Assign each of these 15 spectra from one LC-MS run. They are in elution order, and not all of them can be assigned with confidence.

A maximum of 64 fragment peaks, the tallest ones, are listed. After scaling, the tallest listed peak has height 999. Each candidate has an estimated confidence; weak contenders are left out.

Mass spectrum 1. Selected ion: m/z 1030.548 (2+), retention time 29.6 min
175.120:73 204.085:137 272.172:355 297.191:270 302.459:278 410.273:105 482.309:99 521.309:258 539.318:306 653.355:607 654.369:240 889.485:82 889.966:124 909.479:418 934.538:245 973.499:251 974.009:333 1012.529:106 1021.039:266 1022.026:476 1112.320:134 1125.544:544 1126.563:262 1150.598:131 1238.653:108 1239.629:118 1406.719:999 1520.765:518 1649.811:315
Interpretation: LPAKENPAITDSTASYKPR via the M+1 peak (99%)
Cleavages seen: 9 of 18; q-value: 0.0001
Fragment matches: 175.120: y(1), 272.172: y(2), 909.479: y(8), 1125.544: y(10), 1238.653: y(11), 1406.719: y(13), 1520.765: y(14), 1649.811: y(15), 973.499: y(18)++, 410.273: b(4), 539.318: b(5), 653.355: b(6), 934.538: b(9), 1150.598: b(11), 521.309: b(5)-H2O, 1021.039: precursor-H2O++, 297.191: internal-PAK, 974.009: y(18)++ isotope

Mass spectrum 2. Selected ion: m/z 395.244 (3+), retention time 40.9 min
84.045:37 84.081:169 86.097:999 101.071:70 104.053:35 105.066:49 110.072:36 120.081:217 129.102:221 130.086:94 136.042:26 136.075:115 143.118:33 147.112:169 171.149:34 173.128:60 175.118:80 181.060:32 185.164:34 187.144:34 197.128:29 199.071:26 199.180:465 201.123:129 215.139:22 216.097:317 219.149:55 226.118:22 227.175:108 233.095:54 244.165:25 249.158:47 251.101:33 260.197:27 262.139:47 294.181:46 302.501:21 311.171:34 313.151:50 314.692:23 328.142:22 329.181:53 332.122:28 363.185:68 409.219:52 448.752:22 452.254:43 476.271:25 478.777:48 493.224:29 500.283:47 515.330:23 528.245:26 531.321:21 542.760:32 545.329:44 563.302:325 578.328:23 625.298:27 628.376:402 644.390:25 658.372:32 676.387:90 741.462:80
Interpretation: LLSQIPLRDK via the M+1 peak (99%)
Cleavages seen: 6 of 9; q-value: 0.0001
Fragment matches: 147.112: y(1), 262.139: y(2), 531.321: y(4), 628.376: y(5), 314.692: y(5)++, 741.462: y(6), 478.777: y(8)++, 227.175: b(2), 129.102: y(1)-H2O, 130.086: y(1)-NH3, 199.180: a(2), 173.128: internal-LS-CO, 201.123: internal-LS, 216.097: internal-SQ, 311.171: internal-LSQ-H2O, 329.181: internal-LSQ, 84.045: Q-NH3 immonium, 84.081: K-NH3 immonium, 86.097: L/I immonium, 101.071: Q immonium

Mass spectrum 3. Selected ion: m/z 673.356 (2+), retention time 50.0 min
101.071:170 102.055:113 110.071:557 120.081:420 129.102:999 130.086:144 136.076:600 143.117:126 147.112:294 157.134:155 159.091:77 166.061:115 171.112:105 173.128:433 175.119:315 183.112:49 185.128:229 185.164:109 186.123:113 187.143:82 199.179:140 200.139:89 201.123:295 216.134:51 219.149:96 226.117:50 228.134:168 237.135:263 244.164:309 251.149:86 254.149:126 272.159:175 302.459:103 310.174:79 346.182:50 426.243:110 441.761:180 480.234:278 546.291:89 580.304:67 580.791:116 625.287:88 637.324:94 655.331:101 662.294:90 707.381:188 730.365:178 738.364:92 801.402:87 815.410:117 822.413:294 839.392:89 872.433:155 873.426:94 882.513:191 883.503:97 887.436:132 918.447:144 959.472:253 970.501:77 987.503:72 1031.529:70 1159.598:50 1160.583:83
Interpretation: ALSLHDTFINGR via the M+2 peak (99%)
Cleavages seen: 8 of 11; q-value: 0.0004; Organism: Nasonia vitripennis
Fragment matches: 175.119: y(1), 346.182: y(3), 707.381: y(6), 822.413: y(7), 959.472: y(8), 480.234: y(8)++, 1159.598: y(10), 580.304: y(10)++, 185.128: b(2), 272.159: b(3), 637.324: b(6), 738.364: b(7), 254.149: b(3)-H2O, 157.134: a(2), 244.164: a(3), 110.071: H immonium, 120.081: F immonium

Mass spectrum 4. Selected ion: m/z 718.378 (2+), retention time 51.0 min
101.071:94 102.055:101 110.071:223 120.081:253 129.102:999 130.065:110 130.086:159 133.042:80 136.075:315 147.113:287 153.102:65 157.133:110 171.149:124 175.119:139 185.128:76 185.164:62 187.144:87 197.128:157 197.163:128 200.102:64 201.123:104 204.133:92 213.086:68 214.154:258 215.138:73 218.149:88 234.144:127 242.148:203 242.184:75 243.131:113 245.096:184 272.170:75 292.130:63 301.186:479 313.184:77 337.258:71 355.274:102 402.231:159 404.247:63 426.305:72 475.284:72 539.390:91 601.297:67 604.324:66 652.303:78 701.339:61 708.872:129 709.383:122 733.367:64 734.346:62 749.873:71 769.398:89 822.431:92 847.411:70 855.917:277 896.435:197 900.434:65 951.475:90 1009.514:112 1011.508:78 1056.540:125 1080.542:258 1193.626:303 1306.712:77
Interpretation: QLLEETGYVTPGK via the M+1 peak (99%)
Cleavages seen: 7 of 12; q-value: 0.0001
Fragment matches: 147.113: y(1), 204.133: y(2), 301.186: y(3), 402.231: y(4), 822.431: y(8), 951.475: y(9), 242.148: b(2), 129.102: y(1)-H2O, 130.086: y(1)-NH3, 101.071: a(1), 214.154: a(2), 708.872: precursor-H2O++, 102.055: E immonium, 136.075: Y immonium

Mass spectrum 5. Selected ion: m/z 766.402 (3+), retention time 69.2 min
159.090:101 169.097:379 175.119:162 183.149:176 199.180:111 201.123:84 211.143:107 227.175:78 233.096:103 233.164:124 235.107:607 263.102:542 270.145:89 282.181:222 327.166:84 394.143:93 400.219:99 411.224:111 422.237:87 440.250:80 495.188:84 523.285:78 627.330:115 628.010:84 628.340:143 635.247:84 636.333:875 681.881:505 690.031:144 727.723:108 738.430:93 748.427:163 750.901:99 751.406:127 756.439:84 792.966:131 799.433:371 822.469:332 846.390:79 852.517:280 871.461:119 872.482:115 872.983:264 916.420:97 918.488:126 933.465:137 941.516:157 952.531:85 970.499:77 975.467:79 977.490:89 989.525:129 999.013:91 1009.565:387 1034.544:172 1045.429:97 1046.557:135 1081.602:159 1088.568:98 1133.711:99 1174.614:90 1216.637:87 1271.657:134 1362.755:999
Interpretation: DFMTGTPAIPGNELPMHVIKK via the M+1 peak (90%)
Cleavages seen: 9 of 20; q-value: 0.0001; Organism: Nasonia vitripennis
Fragment matches: 852.517: y(7), 1362.755: y(12), 681.881: y(12)++, 738.430: y(13)++, 822.469: y(15)++, 872.983: y(16)++, 727.723: y(20)+++, 263.102: b(2), 394.143: b(3), 495.188: b(4), 635.247: b(6)-H2O, 916.420: b(9)-H2O, 235.107: a(2), 270.145: internal-TPA, 282.181: internal-PAI, 327.166: internal-GTPA

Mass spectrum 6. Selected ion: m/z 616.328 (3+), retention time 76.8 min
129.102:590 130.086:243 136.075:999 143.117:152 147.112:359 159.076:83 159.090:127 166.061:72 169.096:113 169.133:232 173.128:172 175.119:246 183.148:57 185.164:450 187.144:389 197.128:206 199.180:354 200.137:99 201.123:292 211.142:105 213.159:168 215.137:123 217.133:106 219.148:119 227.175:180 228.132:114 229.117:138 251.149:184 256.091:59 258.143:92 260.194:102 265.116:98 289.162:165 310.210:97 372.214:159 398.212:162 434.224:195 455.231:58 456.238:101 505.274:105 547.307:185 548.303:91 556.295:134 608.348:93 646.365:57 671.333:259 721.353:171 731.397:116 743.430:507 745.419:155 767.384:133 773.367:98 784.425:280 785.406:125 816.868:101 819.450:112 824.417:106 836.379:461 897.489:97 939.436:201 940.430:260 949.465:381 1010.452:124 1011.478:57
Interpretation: DLKAENLLLDSEMNIK via the M+1 peak (99%)
Cleavages seen: 9 of 15; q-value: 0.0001
Fragment matches: 147.112: y(1), 260.194: y(2), 505.274: y(4), 721.353: y(6), 836.379: y(7), 949.465: y(8), 229.117: b(2), 671.333: b(6), 784.425: b(7), 897.489: b(8), 129.102: y(1)-H2O, 130.086: y(1)-NH3, 767.384: b(7)-NH3, 201.123: a(2)

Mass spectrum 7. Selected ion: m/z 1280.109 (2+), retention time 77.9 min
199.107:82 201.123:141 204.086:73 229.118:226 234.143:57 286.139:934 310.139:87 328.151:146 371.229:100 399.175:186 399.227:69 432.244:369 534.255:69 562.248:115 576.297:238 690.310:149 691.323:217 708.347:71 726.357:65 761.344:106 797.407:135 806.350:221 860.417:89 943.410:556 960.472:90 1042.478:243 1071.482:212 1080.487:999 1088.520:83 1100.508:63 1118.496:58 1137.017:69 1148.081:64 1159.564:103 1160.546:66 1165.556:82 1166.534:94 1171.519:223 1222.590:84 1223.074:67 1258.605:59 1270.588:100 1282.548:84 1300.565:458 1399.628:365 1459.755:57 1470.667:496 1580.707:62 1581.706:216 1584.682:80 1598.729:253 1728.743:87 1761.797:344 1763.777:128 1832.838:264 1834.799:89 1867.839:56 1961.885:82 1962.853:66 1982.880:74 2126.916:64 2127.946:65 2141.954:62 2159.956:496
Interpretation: DLGLPTEAYQAVEEVHDDGSPTSK via the M+1 peak (99%)
Cleavages seen: 18 of 23; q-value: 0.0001; Organism: Nasonia vitripennis
Fragment matches: 234.143: y(2), 432.244: y(4), 576.297: y(6), 691.323: y(7), 806.350: y(8), 943.410: y(9), 1042.478: y(10), 1171.519: y(11), 1300.565: y(12), 1399.628: y(13), 1470.667: y(14), 1598.729: y(15), 1761.797: y(16), 1832.838: y(17), 1961.885: y(18), 2159.956: y(20), 1080.487: y(20)++, 1137.017: y(21)++, 1165.556: y(22)++, 229.118: b(2), 286.139: b(3), 399.227: b(4), 726.357: b(7), 797.407: b(8), 960.472: b(9), 1088.520: b(10), 1159.564: b(11), 1867.839: b(17), 1982.880: b(18), 2126.916: b(20), 1282.548: y(12)-H2O, 1580.707: y(15)-H2O, 1581.706: y(15)-NH3, 2141.954: y(20)-H2O, 708.347: b(7)-H2O, 1071.482: b(10)-NH3, 201.123: a(2), 371.229: a(4), 1270.588: precursor-H2O++, 199.107: internal-PT, 310.139: internal-PTE-H2O, 328.151: internal-PTE, 562.248: internal-PTEAY, 690.310: internal-PTEAYQ

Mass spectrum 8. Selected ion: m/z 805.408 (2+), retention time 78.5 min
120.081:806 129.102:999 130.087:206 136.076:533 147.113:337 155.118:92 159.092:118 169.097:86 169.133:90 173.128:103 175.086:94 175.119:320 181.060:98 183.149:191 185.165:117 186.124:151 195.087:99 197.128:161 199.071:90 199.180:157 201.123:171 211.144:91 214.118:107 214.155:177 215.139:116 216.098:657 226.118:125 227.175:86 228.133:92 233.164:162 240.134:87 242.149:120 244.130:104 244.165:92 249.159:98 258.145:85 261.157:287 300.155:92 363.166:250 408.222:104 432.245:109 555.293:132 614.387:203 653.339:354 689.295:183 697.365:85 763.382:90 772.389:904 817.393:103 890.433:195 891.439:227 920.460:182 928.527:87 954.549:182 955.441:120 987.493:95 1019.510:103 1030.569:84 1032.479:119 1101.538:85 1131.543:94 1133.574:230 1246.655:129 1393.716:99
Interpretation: SQFLNVDHLFFNK via the M+1 peak (99%)
Cleavages seen: 8 of 12; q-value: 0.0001; Organism: Nasonia vitripennis
Fragment matches: 147.113: y(1), 261.157: y(2), 408.222: y(3), 555.293: y(4), 920.460: y(7), 1133.574: y(9), 1246.655: y(10), 1393.716: y(11), 697.365: y(11)++, 216.098: b(2), 363.166: b(3), 129.102: y(1)-H2O, 130.087: y(1)-NH3, 244.130: y(2)-NH3, 199.071: b(2)-NH3, 120.081: F immonium

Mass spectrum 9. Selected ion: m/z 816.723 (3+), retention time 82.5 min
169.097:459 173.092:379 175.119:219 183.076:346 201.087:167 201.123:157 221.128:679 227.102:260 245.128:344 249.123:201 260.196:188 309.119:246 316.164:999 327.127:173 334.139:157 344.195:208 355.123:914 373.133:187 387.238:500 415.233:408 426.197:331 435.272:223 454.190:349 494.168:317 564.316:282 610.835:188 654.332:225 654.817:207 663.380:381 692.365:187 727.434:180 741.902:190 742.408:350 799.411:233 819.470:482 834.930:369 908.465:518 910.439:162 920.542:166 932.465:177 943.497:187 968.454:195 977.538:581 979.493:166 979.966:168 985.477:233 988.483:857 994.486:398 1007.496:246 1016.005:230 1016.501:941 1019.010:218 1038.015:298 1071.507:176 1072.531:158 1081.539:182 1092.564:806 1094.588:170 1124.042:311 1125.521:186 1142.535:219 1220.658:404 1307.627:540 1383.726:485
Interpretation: EAGDVC[+57.0215]FADVYKDGTGVVEFLR via the M+1 peak (99%)
Cleavages seen: 16 of 21; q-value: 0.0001; Organism: Nasonia vitripennis
Fragment matches: 175.119: y(1), 435.272: y(3), 564.316: y(4), 663.380: y(5), 819.470: y(7), 977.538: y(9), 1092.564: y(10), 1220.658: y(11), 610.835: y(11)++, 1383.726: y(12), 692.365: y(12)++, 741.902: y(13)++, 799.411: y(14)++, 834.930: y(15)++, 908.465: y(16)++, 988.483: y(17)++, 1038.015: y(18)++, 1124.042: y(20)++, 201.087: b(2), 373.133: b(4), 979.966: y(17)-NH3++, 183.076: b(2)-H2O, 355.123: b(4)-H2O, 454.190: b(5)-H2O, 173.092: a(2), 334.139: internal-FAD, 494.168: internal-C[+57.0215]FAD, 742.408: y(13)++ isotope

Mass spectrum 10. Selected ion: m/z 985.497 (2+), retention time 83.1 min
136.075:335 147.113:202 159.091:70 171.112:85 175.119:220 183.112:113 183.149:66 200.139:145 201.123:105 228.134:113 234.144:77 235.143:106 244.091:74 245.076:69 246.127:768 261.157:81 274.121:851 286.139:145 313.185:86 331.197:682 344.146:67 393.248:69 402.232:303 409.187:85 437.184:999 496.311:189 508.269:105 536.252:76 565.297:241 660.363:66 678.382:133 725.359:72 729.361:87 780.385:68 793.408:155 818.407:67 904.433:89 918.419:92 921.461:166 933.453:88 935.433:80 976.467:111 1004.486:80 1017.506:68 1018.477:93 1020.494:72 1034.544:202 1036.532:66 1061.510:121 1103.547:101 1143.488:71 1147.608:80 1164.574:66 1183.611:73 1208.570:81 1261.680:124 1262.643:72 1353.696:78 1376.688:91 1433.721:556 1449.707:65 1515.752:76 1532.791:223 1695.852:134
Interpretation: C[+57.0215]LYVGDNLLQDIYAPSK via the M+1 peak (99%)
Cleavages seen: 14 of 16; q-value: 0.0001; Organism: Nasonia vitripennis
Fragment matches: 147.113: y(1), 234.144: y(2), 331.197: y(3), 402.232: y(4), 565.297: y(5), 678.382: y(6), 793.408: y(7), 921.461: y(8), 1034.544: y(9), 1261.680: y(11), 1376.688: y(12), 1433.721: y(13), 1532.791: y(14), 1695.852: y(15), 274.121: b(2), 437.184: b(3), 536.252: b(4), 935.433: b(8), 313.185: y(3)-H2O, 660.363: y(6)-H2O, 904.433: y(8)-NH3, 1515.752: y(14)-NH3, 246.127: a(2), 409.187: a(3), 976.467: precursor-NH3++, 200.139: internal-NL-CO, 228.134: internal-NL, 244.091: internal-QD, 136.075: Y immonium

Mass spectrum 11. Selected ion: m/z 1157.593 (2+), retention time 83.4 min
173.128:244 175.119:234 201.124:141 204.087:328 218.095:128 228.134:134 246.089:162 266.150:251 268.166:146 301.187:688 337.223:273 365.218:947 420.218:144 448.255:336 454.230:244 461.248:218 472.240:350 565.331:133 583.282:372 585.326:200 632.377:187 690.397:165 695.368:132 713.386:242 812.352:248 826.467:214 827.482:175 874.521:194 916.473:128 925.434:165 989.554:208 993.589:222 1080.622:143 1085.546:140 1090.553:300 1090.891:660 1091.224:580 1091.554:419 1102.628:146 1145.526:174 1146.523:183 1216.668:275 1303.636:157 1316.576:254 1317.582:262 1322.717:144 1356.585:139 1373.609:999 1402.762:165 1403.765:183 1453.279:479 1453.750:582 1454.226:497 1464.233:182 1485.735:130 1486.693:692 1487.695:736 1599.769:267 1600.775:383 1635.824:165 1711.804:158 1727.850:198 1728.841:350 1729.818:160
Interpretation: TALDAIQILGGNGYINDYSTGR via the M+2 peak (90%)
Cleavages seen: 12 of 21; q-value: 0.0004; Organism: Nasonia vitripennis
Fragment matches: 175.119: y(1), 420.218: y(4), 583.282: y(5), 812.352: y(7), 925.434: y(8), 1145.526: y(10), 1316.576: y(12), 1373.609: y(13), 1486.693: y(14), 1599.769: y(15), 1727.850: y(16), 472.240: b(5), 585.326: b(6), 713.386: b(7), 826.467: b(8), 1356.585: y(13)-NH3, 268.166: b(3)-H2O, 454.230: b(5)-H2O, 695.368: b(7)-H2O, 228.134: internal-LGG, 1146.523: y(10) isotope, 1317.582: y(12) isotope, 1487.695: y(14) isotope, 1600.775: y(15) isotope, 1728.841: y(16) isotope

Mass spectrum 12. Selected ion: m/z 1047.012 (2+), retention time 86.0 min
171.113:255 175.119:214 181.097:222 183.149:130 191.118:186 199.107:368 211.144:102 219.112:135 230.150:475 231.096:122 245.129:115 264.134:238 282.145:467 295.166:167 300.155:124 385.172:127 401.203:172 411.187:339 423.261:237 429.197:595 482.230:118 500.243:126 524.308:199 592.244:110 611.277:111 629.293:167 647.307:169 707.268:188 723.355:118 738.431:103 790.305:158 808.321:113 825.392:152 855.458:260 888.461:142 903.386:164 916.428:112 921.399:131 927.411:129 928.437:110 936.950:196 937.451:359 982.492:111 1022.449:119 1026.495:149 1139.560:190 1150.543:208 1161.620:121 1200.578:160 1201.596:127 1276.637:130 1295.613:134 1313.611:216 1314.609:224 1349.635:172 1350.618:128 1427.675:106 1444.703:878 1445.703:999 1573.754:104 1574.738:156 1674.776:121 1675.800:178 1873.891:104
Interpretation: FAPTTEPFSMEDTITKYL via the M+2 peak (99%)
Cleavages seen: 10 of 17; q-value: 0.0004; Organism: Nasonia vitripennis
Fragment matches: 295.166: y(2), 423.261: y(3), 524.308: y(4), 738.431: y(6), 982.492: y(8), 1200.578: y(10), 1444.703: y(12), 1573.754: y(13), 1674.776: y(14), 936.950: y(16)++, 219.112: b(2), 647.307: b(6), 1427.675: y(12)-NH3, 928.437: y(16)-NH3++, 500.243: b(5)-H2O, 629.293: b(6)-H2O, 191.118: a(2), 282.145: internal-PTT-H2O, 300.155: internal-PTT, 429.197: internal-PTTE, 592.244: internal-PFSME, 707.268: internal-PFSMED, 937.451: y(16)++ isotope, 1445.703: y(12) isotope

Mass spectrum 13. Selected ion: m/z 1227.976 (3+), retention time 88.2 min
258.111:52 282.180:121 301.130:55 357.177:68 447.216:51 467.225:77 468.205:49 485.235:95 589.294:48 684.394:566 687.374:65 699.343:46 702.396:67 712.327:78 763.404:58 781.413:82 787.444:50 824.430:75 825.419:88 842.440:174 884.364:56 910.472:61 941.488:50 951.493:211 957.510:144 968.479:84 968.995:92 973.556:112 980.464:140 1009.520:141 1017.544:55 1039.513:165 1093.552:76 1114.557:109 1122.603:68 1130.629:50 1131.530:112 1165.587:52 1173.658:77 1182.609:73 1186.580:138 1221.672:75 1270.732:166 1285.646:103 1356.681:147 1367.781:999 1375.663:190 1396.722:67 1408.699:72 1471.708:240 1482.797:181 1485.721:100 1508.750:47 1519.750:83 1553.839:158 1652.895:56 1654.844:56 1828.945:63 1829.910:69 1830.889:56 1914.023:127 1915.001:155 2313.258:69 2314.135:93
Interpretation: QVEQPFIPKDPPLDFEFVADPPSISALDLDIVK via the M+2 peak (90%)
Cleavages seen: 12 of 32; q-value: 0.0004; Organism: Nasonia vitripennis
Fragment matches: 702.396: y(6), 973.556: y(9), 1173.658: y(11), 1270.732: y(12), 1367.781: y(13), 684.394: y(13)++, 1482.797: y(14), 1553.839: y(15), 1652.895: y(16), 357.177: b(3), 485.235: b(4), 842.440: b(7), 1182.609: b(10), 467.225: b(4)-H2O, 468.205: b(4)-NH3, 712.327: b(6)-NH3, 824.430: b(7)-H2O, 825.419: b(7)-NH3, 1165.587: b(10)-NH3

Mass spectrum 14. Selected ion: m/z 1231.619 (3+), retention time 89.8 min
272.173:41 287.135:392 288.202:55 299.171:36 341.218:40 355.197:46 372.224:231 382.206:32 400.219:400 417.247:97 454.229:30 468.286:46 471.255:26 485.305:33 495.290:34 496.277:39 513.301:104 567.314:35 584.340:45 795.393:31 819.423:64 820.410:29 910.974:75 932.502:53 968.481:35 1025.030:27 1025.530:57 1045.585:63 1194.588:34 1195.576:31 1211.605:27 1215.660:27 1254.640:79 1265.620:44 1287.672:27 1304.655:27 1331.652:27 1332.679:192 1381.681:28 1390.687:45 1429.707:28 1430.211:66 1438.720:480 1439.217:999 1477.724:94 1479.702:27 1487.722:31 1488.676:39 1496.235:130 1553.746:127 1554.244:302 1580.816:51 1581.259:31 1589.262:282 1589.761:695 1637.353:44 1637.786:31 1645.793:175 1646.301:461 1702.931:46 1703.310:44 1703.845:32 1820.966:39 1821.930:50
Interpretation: TANIIADDPDGVSC[+57.0215]LVIDRETFNQLISSLDEIR via the M+3 peak (99%)
Cleavages seen: 18 of 32; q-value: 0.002
Fragment matches: 288.202: y(2), 417.247: y(3), 819.423: y(7), 932.502: y(8), 1045.585: y(9), 1287.672: y(11), 1820.966: y(15), 910.974: y(15)++, 968.481: y(16)++, 1025.030: y(17)++, 1254.640: y(21)++, 1332.679: y(23)++, 1438.720: y(25)++, 1496.235: y(26)++, 1553.746: y(27)++, 1589.262: y(28)++, 1645.793: y(29)++, 287.135: b(3), 400.219: b(4), 513.301: b(5), 584.340: b(6), 1479.702: b(27)++, 1381.681: y(24)-NH3++, 1429.707: y(25)-H2O++, 1430.211: y(25)-NH3++, 1487.722: y(26)-NH3++, 382.206: b(4)-H2O, 495.290: b(5)-H2O, 496.277: b(5)-NH3, 567.314: b(6)-NH3, 372.224: a(4), 485.305: a(5), 299.171: internal-ANI, 341.218: internal-NII, 1025.530: y(17)++ isotope, 1439.217: y(25)++ isotope, 1554.244: y(27)++ isotope, 1589.761: y(28)++ isotope, 1646.301: y(29)++ isotope

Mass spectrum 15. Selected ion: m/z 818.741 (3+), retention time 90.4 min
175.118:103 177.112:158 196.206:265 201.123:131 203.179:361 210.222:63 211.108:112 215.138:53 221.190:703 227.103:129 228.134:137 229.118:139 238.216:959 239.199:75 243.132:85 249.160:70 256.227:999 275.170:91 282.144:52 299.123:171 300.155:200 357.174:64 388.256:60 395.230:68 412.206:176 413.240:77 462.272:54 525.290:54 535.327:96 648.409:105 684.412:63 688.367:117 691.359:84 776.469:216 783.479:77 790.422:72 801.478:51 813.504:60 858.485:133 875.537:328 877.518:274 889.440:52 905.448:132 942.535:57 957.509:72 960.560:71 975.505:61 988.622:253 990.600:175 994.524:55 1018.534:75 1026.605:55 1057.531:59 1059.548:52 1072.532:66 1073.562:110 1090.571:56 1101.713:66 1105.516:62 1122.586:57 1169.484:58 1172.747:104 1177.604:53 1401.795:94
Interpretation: IYPEEMIQTGLSAIDVMNSIAR via the M+3 peak (50%) or IYPEEMIQ[+0.9840]TGLSAIDVMNSIAR via the M+2 peak (30%) or other (20%)
The 1 Da shift has two readings: isotope or deamidation.
Fragment matches for the leading candidate: 175.118: y(1), 691.359: y(6), 790.422: y(7), 905.448: y(8), 1018.534: y(9), 1105.516: b(9), 249.160: a(2)

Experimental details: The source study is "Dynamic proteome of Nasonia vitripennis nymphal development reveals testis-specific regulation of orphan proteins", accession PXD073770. Sample organism: Nasonia vitripennis. The protease used was trypsin. The data come from Q Exactive HF.